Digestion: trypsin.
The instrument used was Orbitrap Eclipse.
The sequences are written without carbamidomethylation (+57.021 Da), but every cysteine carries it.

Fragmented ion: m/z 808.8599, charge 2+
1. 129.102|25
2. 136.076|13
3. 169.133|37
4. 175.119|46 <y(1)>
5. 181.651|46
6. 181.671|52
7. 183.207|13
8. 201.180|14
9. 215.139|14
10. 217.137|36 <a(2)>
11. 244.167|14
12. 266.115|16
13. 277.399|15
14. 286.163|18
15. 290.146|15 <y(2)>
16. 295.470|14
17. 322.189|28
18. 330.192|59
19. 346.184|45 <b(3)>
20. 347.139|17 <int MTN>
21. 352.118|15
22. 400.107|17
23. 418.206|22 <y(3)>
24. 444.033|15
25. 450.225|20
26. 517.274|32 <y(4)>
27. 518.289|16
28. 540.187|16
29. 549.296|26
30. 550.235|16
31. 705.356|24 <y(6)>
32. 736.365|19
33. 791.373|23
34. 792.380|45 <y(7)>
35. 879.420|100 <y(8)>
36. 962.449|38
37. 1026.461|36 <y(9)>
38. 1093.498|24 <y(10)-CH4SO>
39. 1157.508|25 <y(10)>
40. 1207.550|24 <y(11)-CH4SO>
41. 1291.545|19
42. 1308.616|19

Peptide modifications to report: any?
Yes. To be listed: oxidation on M6.

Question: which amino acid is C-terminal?
Arginine, i.e. R.

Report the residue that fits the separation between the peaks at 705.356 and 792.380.
Measured gap 87.024 versus residue mass 87.032: a match to serine (S).

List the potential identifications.
1) LMTNMM[+15.9949]SSSTVQDR | secure